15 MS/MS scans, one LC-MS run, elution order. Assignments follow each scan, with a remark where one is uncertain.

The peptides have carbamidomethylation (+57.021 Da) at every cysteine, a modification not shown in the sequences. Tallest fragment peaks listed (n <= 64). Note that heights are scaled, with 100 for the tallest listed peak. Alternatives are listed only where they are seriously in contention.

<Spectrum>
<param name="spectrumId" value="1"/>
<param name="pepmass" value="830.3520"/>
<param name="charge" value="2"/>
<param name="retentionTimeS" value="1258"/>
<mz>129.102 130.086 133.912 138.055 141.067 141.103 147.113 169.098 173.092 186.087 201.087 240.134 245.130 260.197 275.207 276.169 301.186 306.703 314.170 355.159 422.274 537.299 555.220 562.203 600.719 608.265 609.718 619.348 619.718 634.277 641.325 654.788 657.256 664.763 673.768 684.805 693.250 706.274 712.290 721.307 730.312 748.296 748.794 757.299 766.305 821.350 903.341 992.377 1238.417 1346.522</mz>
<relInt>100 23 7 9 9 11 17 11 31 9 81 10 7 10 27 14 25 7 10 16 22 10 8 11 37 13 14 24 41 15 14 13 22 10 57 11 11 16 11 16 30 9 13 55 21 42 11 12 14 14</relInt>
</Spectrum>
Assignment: AELPAADQCEDFKK + a calcium ion in place of two protons (+37.947 Da) (site open) (confidence 90%)
Peak assignments: 147.113: y1, 275.207: y2, 422.274: y3, 537.299: y4, 992.377: y7, 1346.522: y11, 673.768: y11²⁺, 730.312: y12²⁺, 201.087: b2, 314.170: b3, 1238.417: b11, 757.299: b13²⁺, 129.102: y1-H2O, 130.086: y1-NH3, 664.763: y11-H2O²⁺, 721.307: y12-H2O²⁺, 748.296: b13-H2O²⁺, 748.794: b13-NH3²⁺, 173.092: a2, 821.350: parent-H2O²⁺, 141.103: int. PA-CO, 169.098: int. PA, 240.134: int. PAA, 276.169: int. FK, 355.159: int. PAAD

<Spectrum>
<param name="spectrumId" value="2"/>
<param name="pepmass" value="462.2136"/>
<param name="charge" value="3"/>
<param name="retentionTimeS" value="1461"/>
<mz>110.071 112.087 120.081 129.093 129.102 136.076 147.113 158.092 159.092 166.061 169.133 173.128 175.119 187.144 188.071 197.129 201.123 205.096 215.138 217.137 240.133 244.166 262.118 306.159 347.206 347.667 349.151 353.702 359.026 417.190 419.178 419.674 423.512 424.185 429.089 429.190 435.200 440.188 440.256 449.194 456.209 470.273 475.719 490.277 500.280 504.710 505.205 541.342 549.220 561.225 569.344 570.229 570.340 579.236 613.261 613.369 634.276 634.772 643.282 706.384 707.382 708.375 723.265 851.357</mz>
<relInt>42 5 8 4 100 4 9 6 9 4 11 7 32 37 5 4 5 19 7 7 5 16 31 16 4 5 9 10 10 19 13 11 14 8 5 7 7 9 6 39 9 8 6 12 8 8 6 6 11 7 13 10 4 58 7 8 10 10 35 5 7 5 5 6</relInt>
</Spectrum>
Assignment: VKMEPVVEEMR and a calcium ion in place of two protons (+37.947 Da), position not fixed by the fragments (confidence 90%)
Peak assignments: 175.119: y1, 306.159: y2, 435.200: y3, 579.236: y9²⁺, 643.282: y10²⁺, 429.190: y10³⁺, 475.719: b8²⁺, 158.092: y1-NH3, 417.190: y3-H2O, 504.710: y8-H2O²⁺, 505.205: y8-NH3²⁺, 570.229: y9-H2O²⁺, 634.276: y10-H2O²⁺, 634.772: y10-NH3²⁺, 456.209: parent-H2O³⁺, 112.087: immonium R-NH3

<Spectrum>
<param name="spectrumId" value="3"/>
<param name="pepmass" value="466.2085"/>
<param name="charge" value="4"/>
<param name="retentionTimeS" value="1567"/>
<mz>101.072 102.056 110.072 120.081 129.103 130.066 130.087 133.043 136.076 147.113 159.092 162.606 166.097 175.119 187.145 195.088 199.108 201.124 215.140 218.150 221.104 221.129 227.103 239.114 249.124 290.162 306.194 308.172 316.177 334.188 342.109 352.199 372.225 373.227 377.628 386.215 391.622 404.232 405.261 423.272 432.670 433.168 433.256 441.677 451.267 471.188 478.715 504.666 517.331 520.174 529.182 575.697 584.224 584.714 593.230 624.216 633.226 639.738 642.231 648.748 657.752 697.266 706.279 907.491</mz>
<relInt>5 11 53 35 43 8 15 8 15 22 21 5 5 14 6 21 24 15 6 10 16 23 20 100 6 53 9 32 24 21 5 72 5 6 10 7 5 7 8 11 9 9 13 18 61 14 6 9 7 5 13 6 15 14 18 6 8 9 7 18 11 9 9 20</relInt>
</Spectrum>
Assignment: HTIVPESTDGNGPDWAK with a potassium ion in place of a proton (+37.956 Da); the site is not settled (confidence 90%)
Peak assignments: 147.113: y1, 218.150: y2, 404.232: y3, 441.677: y8²⁺, 593.230: y11²⁺, 657.752: y12²⁺, 706.279: y13²⁺, 239.114: b2, 352.199: b3, 451.267: b4, 129.103: y1-H2O, 130.087: y1-NH3, 201.124: y2-NH3, 432.670: y8-H2O²⁺, 433.168: y8-NH3²⁺, 584.224: y11-H2O²⁺, 584.714: y11-NH3²⁺, 648.748: y12-H2O²⁺, 221.104: b2-H2O, 334.188: b3-H2O, 433.256: b4-H2O, 423.272: a4, 187.145: int. TI-CO, 199.108: int. PE-CO, 215.140: int. TI, 227.103: int. PE, 102.056: immonium E, 110.072: immonium H, 159.092: immonium W

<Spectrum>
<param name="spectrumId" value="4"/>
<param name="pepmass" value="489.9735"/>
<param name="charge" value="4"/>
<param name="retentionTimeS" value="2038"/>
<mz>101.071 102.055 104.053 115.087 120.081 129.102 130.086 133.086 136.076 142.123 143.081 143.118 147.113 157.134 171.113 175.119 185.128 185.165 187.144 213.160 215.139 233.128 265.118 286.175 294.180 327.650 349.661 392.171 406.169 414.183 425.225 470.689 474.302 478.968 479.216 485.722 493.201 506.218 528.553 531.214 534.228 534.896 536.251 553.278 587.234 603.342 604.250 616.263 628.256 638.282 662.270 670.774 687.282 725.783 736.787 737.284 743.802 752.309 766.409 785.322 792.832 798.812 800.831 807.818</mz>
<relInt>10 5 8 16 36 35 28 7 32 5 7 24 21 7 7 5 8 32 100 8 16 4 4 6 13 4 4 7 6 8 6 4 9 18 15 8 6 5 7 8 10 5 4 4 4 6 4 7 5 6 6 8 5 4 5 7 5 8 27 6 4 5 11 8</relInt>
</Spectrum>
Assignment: TLAAPYAEEYKEQMFK, carrying a calcium ion in place of two protons (+37.947 Da) at an undetermined site (confidence 90%)
Peak assignments: 147.113: y1, 294.180: y2, 425.225: y3, 553.278: y4, 506.218: y7²⁺, 670.774: y10²⁺, 752.309: y11²⁺, 800.831: y12²⁺, 534.228: y12³⁺, 215.139: b2, 286.175: b3, 129.102: y1-H2O, 130.086: y1-NH3, 536.251: y4-NH3, 662.270: y10-NH3²⁺, 743.802: y11-NH3²⁺, 187.144: a2, 485.722: parent-NH3⁴⁺, 115.087: int. AA-CO, 143.081: int. AA, 157.134: int. LA-CO, 185.128: int. LA, 101.071: immonium Q, 102.055: immonium E, 104.053: immonium M, 120.081: immonium F, 136.076: immonium Y

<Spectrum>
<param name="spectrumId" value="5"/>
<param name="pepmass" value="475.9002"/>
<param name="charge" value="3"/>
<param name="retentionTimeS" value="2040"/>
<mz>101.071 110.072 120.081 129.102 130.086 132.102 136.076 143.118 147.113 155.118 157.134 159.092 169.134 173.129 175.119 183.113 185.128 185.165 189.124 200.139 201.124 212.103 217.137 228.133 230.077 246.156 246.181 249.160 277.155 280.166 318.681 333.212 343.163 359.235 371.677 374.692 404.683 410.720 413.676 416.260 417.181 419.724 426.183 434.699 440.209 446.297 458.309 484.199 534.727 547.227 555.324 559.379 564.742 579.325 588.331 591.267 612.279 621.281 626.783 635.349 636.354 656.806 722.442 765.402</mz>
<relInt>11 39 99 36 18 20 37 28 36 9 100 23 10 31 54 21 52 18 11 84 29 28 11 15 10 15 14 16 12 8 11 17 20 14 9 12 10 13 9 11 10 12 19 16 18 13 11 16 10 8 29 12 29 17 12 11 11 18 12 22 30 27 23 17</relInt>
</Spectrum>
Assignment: LAIMENCNVLAR with a sodium ion in place of a proton (+21.982 Da); the site is not settled (confidence 90%)
Peak assignments: 175.119: y1, 246.156: y2, 359.235: y3, 458.309: y4, 564.742: y9²⁺, 621.281: y10²⁺, 656.806: y11²⁺, 185.128: b2, 555.324: y5-NH3, 612.279: y10-H2O²⁺, 157.134: a2

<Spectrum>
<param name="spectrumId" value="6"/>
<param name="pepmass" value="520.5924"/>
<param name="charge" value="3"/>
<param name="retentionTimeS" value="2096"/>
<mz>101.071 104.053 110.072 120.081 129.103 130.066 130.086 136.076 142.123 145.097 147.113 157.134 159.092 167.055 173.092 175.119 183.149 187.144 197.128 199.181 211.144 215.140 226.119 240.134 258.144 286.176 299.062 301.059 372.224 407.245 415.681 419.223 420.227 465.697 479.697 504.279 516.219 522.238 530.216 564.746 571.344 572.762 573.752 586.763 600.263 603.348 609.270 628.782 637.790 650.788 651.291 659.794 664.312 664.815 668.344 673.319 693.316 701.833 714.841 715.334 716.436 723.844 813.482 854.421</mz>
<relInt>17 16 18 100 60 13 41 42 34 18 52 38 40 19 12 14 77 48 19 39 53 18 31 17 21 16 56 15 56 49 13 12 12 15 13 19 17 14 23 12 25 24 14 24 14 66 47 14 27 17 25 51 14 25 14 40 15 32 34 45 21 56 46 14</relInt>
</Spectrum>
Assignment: ITALTYEVNELQK with a calcium ion in place of two protons (+37.947 Da); the site is not settled (confidence 40%)
Peak assignments: 147.113: y1, 673.319: y11²⁺, 723.844: y12²⁺, 215.140: b2, 286.176: b3, 129.103: y1-H2O, 130.086: y1-NH3, 258.144: y2-NH3, 664.312: y11-H2O²⁺, 714.841: y12-H2O²⁺, 715.334: y12-NH3²⁺, 197.128: b2-H2O, 187.144: a2, 101.071: immonium Q, 136.076: immonium Y

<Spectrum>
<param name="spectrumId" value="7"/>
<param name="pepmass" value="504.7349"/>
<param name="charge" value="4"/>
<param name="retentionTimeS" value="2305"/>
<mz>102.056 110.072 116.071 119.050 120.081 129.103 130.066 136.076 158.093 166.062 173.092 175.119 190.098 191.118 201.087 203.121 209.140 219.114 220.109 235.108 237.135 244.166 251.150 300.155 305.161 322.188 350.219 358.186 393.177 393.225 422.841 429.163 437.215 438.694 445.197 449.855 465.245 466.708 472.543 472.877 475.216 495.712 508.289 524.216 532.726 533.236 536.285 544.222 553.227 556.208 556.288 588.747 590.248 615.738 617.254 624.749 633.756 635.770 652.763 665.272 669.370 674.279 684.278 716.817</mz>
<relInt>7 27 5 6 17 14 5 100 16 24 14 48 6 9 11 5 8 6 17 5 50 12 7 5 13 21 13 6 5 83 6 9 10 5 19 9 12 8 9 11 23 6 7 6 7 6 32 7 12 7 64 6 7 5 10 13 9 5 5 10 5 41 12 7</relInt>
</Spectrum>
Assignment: VHLDAITSDDAGNIYAFR with a potassium ion in place of a proton (+37.956 Da); the site is not settled (confidence 90%)
Peak assignments: 175.119: y1, 322.188: y2, 393.225: y3, 556.288: y4, 669.370: y5, 590.248: y10²⁺, 633.756: y11²⁺, 684.278: y12²⁺, 237.135: b2, 350.219: b3, 465.245: b4, 536.285: b5, 495.712: b9²⁺, 553.227: b10²⁺, 588.747: b11²⁺, 617.254: b12²⁺, 674.279: b13²⁺, 158.093: y1-NH3, 305.161: y2-NH3, 624.749: y11-H2O²⁺, 544.222: b10-H2O²⁺, 665.272: b13-H2O²⁺, 209.140: a2, 508.289: a5, 191.118: int. AF-CO, 219.114: int. AF, 235.108: int. YA, 251.150: int. HL, 300.155: int. LDA, 437.215: int. HLDA, 110.072: immonium H, 120.081: immonium F, 136.076: immonium Y

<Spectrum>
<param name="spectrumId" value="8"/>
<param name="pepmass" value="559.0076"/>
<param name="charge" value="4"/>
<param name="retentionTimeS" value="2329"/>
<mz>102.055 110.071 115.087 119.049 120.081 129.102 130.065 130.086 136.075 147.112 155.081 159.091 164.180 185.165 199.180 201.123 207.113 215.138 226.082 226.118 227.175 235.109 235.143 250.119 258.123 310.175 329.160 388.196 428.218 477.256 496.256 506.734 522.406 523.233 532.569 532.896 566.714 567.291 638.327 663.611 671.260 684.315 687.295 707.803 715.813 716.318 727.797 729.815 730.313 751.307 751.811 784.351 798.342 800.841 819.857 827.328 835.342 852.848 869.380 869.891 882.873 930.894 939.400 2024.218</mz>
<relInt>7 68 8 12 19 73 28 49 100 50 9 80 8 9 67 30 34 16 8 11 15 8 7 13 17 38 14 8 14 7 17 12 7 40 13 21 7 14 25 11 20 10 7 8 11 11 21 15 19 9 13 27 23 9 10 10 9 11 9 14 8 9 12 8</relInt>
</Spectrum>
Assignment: LLENYVIEQCTGHAAWYK, carrying a calcium ion in place of two protons (+37.947 Da) at an undetermined site (confidence 90%)
Peak assignments: 147.112: y1, 310.175: y2, 496.256: y3, 567.291: y4, 638.327: y5, 388.196: y6²⁺, 751.307: y12²⁺, 800.841: y13²⁺, 939.400: y15²⁺, 227.175: b2, 798.342: b13²⁺, 869.380: b15²⁺, 129.102: y1-H2O, 130.086: y1-NH3, 930.894: y15-NH3²⁺, 199.180: a2, 258.123: int. AW, 329.160: int. AAW, 102.055: immonium E, 110.071: immonium H, 136.075: immonium Y, 159.091: immonium W, 751.811: y12²⁺ 13C

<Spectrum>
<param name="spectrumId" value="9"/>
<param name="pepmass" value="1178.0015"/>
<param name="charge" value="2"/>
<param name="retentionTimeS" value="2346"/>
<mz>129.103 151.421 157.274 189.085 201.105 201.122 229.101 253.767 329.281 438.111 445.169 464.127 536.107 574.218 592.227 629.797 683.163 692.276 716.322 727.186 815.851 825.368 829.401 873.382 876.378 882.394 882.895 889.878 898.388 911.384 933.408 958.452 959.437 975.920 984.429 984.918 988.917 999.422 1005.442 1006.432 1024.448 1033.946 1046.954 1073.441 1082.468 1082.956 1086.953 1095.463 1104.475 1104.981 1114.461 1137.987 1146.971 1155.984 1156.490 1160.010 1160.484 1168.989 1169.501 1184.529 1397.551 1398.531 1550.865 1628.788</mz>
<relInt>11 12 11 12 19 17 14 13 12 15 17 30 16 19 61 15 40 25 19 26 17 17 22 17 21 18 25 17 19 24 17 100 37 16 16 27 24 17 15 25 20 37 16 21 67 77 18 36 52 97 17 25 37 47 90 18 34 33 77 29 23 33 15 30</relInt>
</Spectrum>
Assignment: VEDTDRLEPEVSQLNPMTDE with a calcium ion in place of two protons (+37.947 Da); the site is not settled (confidence 40%)
Peak assignments: 592.227: y5, 1397.551: y12, 898.388: y15²⁺, 1006.432: y17²⁺, 716.322: b6, 829.401: b7, 958.452: b8, 825.368: b14²⁺, 882.394: b15²⁺, 1046.954: b18²⁺, 1104.475: b19²⁺, 574.218: y5-H2O, 889.878: y15-NH3²⁺, 873.382: b15-H2O²⁺, 1095.463: b19-H2O²⁺, 201.122: a2, 1168.989: parent-H2O²⁺, 1169.501: parent-NH3²⁺, 882.895: b15²⁺ 13C, 1104.981: b19²⁺ 13C

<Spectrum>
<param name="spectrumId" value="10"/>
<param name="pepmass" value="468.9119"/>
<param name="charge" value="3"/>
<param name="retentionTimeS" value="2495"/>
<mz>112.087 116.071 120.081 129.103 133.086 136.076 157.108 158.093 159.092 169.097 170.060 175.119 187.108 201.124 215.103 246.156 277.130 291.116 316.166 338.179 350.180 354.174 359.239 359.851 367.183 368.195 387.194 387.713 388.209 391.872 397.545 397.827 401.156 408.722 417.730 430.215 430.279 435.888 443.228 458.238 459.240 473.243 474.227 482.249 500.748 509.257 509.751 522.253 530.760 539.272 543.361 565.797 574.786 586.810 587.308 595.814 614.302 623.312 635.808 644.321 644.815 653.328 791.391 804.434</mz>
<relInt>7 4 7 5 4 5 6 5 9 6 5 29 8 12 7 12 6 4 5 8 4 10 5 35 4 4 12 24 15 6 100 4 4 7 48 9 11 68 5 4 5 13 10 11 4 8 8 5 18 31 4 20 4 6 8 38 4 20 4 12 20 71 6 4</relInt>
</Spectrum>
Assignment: unassigned

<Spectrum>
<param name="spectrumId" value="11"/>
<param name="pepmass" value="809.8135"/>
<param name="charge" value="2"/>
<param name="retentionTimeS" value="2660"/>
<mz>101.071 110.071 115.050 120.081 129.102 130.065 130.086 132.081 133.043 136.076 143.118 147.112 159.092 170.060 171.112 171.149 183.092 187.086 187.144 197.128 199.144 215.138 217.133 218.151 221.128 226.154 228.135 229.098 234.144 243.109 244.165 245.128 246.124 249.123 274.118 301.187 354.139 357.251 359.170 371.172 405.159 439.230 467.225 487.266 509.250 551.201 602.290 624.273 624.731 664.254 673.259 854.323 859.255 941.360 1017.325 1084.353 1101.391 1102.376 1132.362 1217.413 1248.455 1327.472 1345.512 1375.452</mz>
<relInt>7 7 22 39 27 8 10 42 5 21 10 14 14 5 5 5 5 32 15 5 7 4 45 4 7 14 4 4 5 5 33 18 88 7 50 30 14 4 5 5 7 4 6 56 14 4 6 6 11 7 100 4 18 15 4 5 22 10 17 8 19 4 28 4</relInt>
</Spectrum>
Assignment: SWPFCSDDDWGPK plus a sodium ion in place of a proton (+21.982 Da), site not determined (confidence 90%)
Peak assignments: 147.112: y1, 244.165: y2, 301.187: y3, 487.266: y4, 602.290: y5, 854.323: y7, 941.360: y8, 1101.391: y9, 551.201: y9²⁺, 1248.455: y10, 624.731: y10²⁺, 1345.512: y11, 673.259: y11²⁺, 274.118: b2, 371.172: b3, 1017.325: b8, 1132.362: b9, 1375.452: b11, 129.102: y1-H2O, 130.086: y1-NH3, 226.154: y2-H2O, 1084.353: y9-NH3, 664.254: y11-H2O²⁺, 246.124: a2, 217.133: int. PF-CO, 245.128: int. PF, 405.159: int. PFC, 120.081: immonium F, 133.043: immonium C(cam), 159.092: immonium W

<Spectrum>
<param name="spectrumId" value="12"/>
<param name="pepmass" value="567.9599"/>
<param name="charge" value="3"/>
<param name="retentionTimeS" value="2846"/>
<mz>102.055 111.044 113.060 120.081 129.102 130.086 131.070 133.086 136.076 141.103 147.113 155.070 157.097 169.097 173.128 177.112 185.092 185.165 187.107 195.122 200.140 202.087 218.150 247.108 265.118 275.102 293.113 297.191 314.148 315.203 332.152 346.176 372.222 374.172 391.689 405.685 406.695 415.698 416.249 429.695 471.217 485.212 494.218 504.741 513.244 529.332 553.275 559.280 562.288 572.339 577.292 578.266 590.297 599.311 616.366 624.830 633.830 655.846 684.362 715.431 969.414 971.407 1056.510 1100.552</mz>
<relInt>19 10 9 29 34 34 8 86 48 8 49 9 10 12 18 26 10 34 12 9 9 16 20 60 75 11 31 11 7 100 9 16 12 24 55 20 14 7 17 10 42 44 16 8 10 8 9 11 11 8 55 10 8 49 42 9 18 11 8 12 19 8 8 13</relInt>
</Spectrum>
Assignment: EYVLPSFEVSLTPAK and a sodium ion in place of a proton (+21.982 Da), position not fixed by the fragments (confidence 90%)
Peak assignments: 147.113: y1, 218.150: y2, 315.203: y3, 416.249: y4, 529.332: y5, 616.366: y6, 715.431: y7, 1100.552: y10, 599.311: y11²⁺, 655.846: y12²⁺, 293.113: b2, 129.102: y1-H2O, 130.086: y1-NH3, 200.140: y2-H2O, 297.191: y3-H2O, 590.297: y11-H2O²⁺, 275.102: b2-H2O, 374.172: b3-H2O, 102.055: a1, 265.118: a2, 562.288: parent-NH3³⁺, 141.103: int. PA-CO, 157.097: int. PS-CO, 169.097: int. PA, 185.092: int. PS, 187.107: int. VS, 120.081: immonium F, 136.076: immonium Y

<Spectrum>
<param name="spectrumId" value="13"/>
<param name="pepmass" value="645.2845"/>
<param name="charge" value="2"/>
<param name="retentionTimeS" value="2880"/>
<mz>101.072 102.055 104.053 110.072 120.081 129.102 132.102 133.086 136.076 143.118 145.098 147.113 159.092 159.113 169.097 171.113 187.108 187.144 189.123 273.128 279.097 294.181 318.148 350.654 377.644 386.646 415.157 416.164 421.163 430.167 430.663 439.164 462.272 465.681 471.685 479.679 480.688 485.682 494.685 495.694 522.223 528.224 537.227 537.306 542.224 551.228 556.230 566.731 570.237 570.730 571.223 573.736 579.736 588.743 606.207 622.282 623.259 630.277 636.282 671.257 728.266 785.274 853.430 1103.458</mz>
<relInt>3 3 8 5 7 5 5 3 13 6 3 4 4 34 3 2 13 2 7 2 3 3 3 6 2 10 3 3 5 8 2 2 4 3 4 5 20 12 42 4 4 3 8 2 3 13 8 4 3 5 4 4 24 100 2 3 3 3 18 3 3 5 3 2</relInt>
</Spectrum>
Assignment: SVMSLTDSELGL and a calcium ion in place of two protons (+37.947 Da), position not fixed by the fragments (confidence 75%)
Peak assignments: 132.102: y1, 189.123: y2, 556.230: y5, 671.257: y6, 1103.458: y10, 187.108: b2, 318.148: b3, 171.113: y2-H2O, 169.097: b2-H2O, 159.113: a2, 636.282: parent-H2O²⁺, 104.053: immonium M

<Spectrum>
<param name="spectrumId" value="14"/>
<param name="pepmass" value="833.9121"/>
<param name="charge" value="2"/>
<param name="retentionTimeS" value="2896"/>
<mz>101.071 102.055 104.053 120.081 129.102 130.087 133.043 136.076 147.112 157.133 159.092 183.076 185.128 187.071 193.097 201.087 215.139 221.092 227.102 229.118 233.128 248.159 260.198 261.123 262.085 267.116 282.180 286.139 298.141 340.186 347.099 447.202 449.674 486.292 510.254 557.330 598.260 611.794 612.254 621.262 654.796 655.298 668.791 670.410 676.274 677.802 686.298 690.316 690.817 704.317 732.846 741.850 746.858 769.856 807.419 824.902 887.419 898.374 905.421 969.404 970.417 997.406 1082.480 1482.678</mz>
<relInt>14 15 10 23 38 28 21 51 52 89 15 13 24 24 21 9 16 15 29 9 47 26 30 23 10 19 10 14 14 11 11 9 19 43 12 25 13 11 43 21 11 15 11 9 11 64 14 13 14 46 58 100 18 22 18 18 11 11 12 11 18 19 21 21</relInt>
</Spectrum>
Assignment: ALPYWNDVIAPEIK + a calcium ion in place of two protons (+37.947 Da) (site open) (confidence 90%)
Peak assignments: 147.112: y1, 260.198: y2, 486.292: y4, 557.330: y5, 670.410: y6, 611.794: y10²⁺, 1482.678: y12, 741.850: y12²⁺, 185.128: b2, 282.180: b3, 997.406: b8, 129.102: y1-H2O, 130.087: y1-NH3, 905.421: y8-NH3, 732.846: y12-H2O²⁺, 157.133: a2, 824.902: parent-H2O²⁺, 227.102: int. PE, 233.128: int. PY-CO, 261.123: int. PY, 298.141: int. APE, 340.186: int. PEI, 447.202: int. PYW, 102.055: immonium E, 136.076: immonium Y, 159.092: immonium W

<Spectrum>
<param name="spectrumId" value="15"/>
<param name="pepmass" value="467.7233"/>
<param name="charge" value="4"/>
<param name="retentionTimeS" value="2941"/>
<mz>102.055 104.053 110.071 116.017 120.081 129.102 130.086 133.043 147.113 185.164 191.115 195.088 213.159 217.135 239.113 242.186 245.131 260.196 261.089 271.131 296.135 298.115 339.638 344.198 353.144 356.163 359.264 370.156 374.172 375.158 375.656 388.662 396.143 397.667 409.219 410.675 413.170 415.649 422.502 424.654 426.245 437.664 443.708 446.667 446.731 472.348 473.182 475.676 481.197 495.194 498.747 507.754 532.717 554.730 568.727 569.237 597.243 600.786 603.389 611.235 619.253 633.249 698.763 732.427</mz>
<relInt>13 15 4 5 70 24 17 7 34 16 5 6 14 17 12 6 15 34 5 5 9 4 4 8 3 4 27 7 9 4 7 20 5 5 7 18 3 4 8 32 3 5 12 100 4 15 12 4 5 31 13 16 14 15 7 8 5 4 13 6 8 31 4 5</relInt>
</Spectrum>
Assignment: THGICVADPFEMIVLK with a calcium ion in place of two protons (+37.947 Da) (unlocalised) (confidence 90%)
Peak assignments: 147.113: y1, 260.196: y2, 359.264: y3, 472.348: y4, 603.389: y5, 732.427: y6, 600.786: y10²⁺, 239.113: b2, 296.135: b3, 409.219: b4, 446.667: b8²⁺, 495.194: b9²⁺, 568.727: b10²⁺, 633.249: b11²⁺, 698.763: b12²⁺, 129.102: y1-H2O, 130.086: y1-NH3, 242.186: y2-H2O, 437.664: b8-H2O²⁺, 185.164: int. IV-CO, 195.088: int. HG, 213.159: int. IV, 217.135: int. MI-CO, 245.131: int. MI, 261.089: int. EM, 344.198: int. MIV, 374.172: int. PFE, 102.055: immonium E, 104.053: immonium M, 110.071: immonium H, 120.081: immonium F, 133.043: immonium C(cam)

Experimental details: The sample comes from Salmo salar. Digestion of the proteins employed trypsin. The measurements used Q Exactive as the mass spectrometer and HCD for fragmentation.